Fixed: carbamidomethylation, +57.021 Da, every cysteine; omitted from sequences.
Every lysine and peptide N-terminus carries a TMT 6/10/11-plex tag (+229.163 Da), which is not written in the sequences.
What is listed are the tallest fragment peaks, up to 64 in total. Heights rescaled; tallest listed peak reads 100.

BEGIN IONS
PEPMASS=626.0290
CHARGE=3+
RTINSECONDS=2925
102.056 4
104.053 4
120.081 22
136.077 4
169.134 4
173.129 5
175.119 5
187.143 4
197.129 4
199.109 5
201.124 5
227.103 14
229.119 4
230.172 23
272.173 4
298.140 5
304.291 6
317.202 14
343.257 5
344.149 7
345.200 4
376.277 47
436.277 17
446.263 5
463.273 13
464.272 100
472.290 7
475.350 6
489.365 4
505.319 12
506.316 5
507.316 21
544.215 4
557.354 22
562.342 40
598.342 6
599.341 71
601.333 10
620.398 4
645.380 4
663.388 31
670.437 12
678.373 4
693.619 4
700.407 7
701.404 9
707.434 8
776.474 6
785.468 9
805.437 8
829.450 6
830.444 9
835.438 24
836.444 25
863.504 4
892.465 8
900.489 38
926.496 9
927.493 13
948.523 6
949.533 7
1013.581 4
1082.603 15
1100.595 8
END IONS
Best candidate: DVILDDLSLTGEK
Confidence: 0.99
Alternatives: -
Molecular formula: C77[13C]8H144N16[15N]2O28 | Theoretical neutral mass: 1875.0607 Da | Error: +2.4 ppm | Intensity explained: 37% | Measured neutral mass: 1875.065 Da | Residues the ladder does not order: V2-I3
Peak assignments:
102.056,Imm-E
230.172,intact tag
317.202,a1
344.149,int. LDD
345.200,b1
376.277,y1
505.319,y2
557.354,b3
562.342,y3
645.380,y4-H2O
663.388,y4
670.437,b4
776.474,y5
785.468,b5
863.504,y6
900.489,b6
1013.581,b7
1082.603,b8-H2O
1100.595,b8

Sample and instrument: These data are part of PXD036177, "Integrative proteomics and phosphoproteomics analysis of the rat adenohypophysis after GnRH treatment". The sample originates from Rattus norvegicus. Recorded for this sample: material: adenohypophysis; multiplexed conditions: negative control and GnRH (gonadorelin) treated. The enzyme used for digestion was trypsin. Instrument: Q Exactive HF (fragmentation by HCD).